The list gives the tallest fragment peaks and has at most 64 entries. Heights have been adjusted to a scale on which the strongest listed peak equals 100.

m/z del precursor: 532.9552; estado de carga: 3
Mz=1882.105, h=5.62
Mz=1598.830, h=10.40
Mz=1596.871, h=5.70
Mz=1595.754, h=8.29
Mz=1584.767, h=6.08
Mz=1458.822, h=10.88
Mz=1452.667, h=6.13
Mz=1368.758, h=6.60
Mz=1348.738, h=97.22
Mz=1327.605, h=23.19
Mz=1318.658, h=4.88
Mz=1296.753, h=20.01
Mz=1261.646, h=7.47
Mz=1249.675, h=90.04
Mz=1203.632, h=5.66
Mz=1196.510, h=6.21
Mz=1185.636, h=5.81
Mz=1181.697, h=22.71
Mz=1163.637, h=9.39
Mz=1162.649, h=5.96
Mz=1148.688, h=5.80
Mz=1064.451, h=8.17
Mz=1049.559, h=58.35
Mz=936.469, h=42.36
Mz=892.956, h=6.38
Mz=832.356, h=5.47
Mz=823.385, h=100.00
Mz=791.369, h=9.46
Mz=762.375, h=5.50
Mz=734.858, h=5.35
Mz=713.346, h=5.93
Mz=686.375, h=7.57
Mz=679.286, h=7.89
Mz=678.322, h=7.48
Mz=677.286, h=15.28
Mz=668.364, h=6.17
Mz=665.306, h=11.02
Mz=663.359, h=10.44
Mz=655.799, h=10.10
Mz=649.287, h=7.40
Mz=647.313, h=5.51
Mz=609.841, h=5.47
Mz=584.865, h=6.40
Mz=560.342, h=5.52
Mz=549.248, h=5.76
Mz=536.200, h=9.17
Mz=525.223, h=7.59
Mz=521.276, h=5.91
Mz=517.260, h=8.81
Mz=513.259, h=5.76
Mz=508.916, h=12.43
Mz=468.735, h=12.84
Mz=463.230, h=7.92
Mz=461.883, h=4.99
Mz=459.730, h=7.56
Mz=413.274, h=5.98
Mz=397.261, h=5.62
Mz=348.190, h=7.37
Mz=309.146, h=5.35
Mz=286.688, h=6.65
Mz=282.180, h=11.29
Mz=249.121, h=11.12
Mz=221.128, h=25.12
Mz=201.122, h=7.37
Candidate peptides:
1. TFVSLLIC[Carbamidomethyl]EHHLK (prob. 99%)
PTMs: carbamidomethylation on C8; Molecular formula: C73H117N19O19S; Mass error: -3.5 ppm; Explained intensity: 55%; Observed mass: 1595.844 Da; Order not shown by the fragments: T1-F2, E9-H10, H11-K13
Ion assignments:
int(SL) 201.122
a2 221.128
b2 249.121
b3 348.190
y3 397.261
int(VSLL) 413.274
y7-H2O^2 459.730
y7^2 468.735
y5 663.359
y6 823.385
y7 936.469
y8 1049.559
y9 1162.649
y10 1249.675
y11 1348.738

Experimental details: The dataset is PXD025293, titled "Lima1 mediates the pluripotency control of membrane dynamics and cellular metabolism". The analysed material came from Mus musculus. Sample details: treatment: proximity-dependent biotinylation of Lima1 interactors; extract: anti-biotin antibody enrichment of biotinylated peptides. The peptides come from proteins digested with trypsin. Data were collected on timsTOF Pro. The peak lists were processed by MaxQuant, which moves fragments of known charge to their 1+ m/z.